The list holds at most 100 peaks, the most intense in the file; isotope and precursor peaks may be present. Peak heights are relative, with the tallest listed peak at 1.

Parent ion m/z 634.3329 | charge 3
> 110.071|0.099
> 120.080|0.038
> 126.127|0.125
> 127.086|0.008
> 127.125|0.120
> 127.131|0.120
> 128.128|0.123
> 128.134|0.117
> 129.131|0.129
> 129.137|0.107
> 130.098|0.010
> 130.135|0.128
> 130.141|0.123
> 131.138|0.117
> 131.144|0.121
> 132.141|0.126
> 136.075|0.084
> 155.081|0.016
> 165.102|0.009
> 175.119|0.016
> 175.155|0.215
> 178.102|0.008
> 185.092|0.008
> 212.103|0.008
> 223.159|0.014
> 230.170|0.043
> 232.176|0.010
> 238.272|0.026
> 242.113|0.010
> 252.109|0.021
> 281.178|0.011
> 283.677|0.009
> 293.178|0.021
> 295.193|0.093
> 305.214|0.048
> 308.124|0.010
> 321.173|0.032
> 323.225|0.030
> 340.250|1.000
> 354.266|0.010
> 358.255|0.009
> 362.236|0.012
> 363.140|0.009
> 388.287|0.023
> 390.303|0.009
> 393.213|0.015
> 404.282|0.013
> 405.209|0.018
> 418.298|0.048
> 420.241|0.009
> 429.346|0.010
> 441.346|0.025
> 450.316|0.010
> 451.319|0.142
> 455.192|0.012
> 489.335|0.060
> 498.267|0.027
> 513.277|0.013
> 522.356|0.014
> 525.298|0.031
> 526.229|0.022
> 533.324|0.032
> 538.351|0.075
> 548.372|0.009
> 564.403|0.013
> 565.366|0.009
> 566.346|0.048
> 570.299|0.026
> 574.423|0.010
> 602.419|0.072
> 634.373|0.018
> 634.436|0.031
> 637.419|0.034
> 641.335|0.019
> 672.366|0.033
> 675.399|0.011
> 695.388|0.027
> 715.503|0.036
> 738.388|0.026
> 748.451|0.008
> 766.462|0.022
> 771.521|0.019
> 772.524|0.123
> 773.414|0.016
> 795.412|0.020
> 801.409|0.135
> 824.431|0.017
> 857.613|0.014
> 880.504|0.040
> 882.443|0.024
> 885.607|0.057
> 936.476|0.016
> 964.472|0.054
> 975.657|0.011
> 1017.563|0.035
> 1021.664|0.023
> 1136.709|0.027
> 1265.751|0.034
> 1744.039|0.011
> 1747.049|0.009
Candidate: [TMTpro]-GYFEYIEEDK[TMTpro]
Probability correct: 99%
Modified residues: a TMTpro tag on the N-terminus and a TMTpro tag on K10
Mass error: +0.9 ppm
Explained intensity: 42%
Bond coverage: 9 of 9
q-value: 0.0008
Species: Mus musculus
Observed mass: 1899.977 Da
Stretches of unproven order: none
Ion assignments:
120.080: imm F
126.127: reporter ion
127.125: reporter ion
127.131: reporter ion
128.128: reporter ion
128.134: reporter ion
129.131: reporter ion
129.137: reporter ion
130.135: reporter ion
130.141: reporter ion
131.138: reporter ion
131.144: reporter ion
132.141: reporter ion
136.075: imm Y
283.677: y2++
305.214: cleaved tag
362.236: b1
451.319: y1
525.298: b2
566.346: y2
672.366: b3
695.388: y3
773.414: a4
801.409: b4
824.431: y4
936.476: a5
964.472: b5
Probable second peptide in the scan: [TMTpro]-LAILGIHNEVSK[TMTpro], charge 3, m/z 634.73; its peaks: b2 489.335, y2 538.351, b3 602.419, y3 637.419, b4 715.503, y4 766.462, b5 772.524, y5 880.504, b6 885.607, y6 1017.563, b8 1136.709, b9 1265.751

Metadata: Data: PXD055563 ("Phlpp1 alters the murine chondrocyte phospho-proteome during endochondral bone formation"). Organism of origin: Mus musculus. Sample conditions: material: chondrocytes; extract: total protein (unenriched); fraction: 09. Protease: trypsin. Instrument = Orbitrap Fusion Lumos.